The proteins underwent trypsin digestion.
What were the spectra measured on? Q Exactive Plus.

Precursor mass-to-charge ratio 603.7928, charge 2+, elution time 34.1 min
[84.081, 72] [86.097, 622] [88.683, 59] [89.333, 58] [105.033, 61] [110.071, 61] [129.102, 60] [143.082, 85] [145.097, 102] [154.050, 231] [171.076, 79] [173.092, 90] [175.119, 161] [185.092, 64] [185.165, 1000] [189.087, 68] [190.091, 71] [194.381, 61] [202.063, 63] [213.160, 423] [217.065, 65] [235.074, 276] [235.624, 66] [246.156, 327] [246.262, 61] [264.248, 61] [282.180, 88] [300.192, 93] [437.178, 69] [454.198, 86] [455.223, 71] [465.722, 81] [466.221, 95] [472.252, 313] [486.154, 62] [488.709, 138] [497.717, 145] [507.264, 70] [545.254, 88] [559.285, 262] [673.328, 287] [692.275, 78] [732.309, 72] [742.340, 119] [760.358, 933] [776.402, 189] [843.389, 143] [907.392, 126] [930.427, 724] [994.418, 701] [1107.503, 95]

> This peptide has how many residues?
Residues: 11.

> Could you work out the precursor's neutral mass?
1205.571 Da, calculated as (m/z − 1.00728) × 2.

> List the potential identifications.
VLSM(ox)SNSPEAR (prob. 0.99)

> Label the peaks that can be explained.
y1+ 175.119
y2+ 246.156
y4+ 472.252
y5+ 559.285
y6+ 673.328
y7+ 760.358
y8+ 907.392
y8++ 454.198
y9+ 994.418
y9++ 497.717
y10+ 1107.503
b2+ 213.160
b3+ 300.192
y4-NH3+ 455.223
y9-CH4SO+ 930.427
y9-H2O++ 488.709
y10-H2O++ 545.254
b3-H2O+ 282.180
a2+ 185.165
int. SP 185.092
int. SM(ox)-H2O 217.065
int. SM(ox) 235.074
immonium L/I 86.097

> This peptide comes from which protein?
Calmodulin-binding transcription activator 4 (CAMTA4, Q9FYG2), residues 960 to 970 (shared; other genes: 3).

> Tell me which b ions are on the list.
b2 and b3.

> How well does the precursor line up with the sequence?
Theoretical m/z 603.7928; mass error 0.0 ppm.

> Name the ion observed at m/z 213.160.
The ion b2+ accounts for m/z 213.160: the first 2 residues (VL), charge 1+.